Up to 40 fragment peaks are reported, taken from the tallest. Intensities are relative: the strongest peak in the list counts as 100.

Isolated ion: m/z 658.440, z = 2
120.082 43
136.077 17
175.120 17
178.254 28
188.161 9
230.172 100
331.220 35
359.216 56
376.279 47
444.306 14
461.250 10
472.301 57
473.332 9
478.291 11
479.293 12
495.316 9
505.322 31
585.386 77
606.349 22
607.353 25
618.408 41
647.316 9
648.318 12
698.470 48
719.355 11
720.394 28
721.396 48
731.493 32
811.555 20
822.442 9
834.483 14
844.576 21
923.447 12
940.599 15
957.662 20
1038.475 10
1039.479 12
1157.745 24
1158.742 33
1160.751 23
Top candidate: (+229.16)-ELLILEK(+229.16) (prob. 99%)
Mods: a TMT 6/10/11-plex tag on the N-terminus and a TMT 6/10/11-plex tag on K7; Molecular formula: C56[13C]8H112N10[15N]2O16; Monoisotopic mass: 1314.8528 Da; Matched intensity: 57%; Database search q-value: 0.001; Organism: Desulfitobacterium hafniense; Observed mass: 1314.865 Da; Residues the ladder does not order: none
Assignments:
120.082 43 ?
136.077 17 ?
175.120 17 ?
178.254 28 ?
188.161 9 ?
230.172 100 intact tag
331.220 35 a1
359.216 56 b1
376.279 47 y1
444.306 14 a2
461.250 10 ?
472.301 57 b2
473.332 9 ?
478.291 11 ?
479.293 12 ?
495.316 9 ?
505.322 31 y2
585.386 77 b3
606.349 22 ?
607.353 25 ?
618.408 41 y3
647.316 9 ?
648.318 12 ?
698.470 48 b4
719.355 11 ?
720.394 28 ?
721.396 48 ?
731.493 32 y4
811.555 20 b5
822.442 9 ?
834.483 14 ?
844.576 21 y5
923.447 12 ?
940.599 15 b6
957.662 20 y6
1038.475 10 ?
1039.479 12 ?
1157.745 24 ?
1158.742 33 ?
1160.751 23 ?

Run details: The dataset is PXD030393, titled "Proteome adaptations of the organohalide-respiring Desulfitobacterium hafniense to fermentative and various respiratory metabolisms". Sampled organism(s): Desulfitobacterium hafniense DCB-2. Enzyme used for proteolysis: trypsin. Mass spectrometer: Orbitrap Fusion Lumos. Fragmentation method: HCD.